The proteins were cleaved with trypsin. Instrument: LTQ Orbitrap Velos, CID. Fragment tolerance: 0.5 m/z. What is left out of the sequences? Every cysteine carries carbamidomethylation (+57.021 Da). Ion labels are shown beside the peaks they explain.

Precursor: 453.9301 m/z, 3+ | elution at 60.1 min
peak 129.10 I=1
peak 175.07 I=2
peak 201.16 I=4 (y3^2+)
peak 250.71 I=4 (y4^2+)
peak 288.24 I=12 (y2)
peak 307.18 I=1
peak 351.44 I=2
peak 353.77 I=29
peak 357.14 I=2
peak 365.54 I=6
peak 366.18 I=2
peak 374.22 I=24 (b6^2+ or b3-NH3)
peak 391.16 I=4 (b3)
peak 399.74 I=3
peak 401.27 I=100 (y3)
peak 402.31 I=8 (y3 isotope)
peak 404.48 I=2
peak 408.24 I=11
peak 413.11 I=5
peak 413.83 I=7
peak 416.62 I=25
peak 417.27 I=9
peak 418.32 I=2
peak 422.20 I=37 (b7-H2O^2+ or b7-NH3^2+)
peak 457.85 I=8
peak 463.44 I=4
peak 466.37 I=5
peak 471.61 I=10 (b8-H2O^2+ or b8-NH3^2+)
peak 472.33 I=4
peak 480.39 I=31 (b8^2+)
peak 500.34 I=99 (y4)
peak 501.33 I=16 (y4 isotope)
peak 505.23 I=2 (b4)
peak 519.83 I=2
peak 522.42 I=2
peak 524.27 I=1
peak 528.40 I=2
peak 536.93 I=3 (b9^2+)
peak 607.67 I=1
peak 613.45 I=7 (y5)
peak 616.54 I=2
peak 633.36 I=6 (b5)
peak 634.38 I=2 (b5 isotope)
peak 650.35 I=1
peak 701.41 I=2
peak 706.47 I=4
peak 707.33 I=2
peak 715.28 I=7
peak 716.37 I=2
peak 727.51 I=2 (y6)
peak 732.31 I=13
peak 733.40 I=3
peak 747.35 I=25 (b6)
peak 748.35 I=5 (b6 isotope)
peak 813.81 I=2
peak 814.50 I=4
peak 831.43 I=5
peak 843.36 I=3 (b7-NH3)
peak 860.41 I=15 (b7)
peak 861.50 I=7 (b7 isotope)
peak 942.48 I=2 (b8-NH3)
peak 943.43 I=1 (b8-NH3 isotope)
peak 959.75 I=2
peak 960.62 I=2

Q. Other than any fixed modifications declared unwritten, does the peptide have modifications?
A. No, none to report.

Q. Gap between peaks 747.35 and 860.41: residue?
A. The gap is 113.06, which matches leucine or isoleucine (L/I), residue mass 113.08.

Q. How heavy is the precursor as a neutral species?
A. It comes to 1358.768 Da, via (m/z − 1.00728) × 3.

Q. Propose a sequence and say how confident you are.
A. KFDNQNLVIIR, almost certain, 99%

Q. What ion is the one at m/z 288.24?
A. The peak at m/z 288.24 is the ion y2, which here means the last 2 residues (IR), charge 1+.

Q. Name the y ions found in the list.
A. y2, y3, y4, y5 and y6.

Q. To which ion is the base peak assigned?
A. m/z 401.27, ion y3, the last 3 residues (IIR), charge 1+.

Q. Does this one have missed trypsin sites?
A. 1 found, after K1.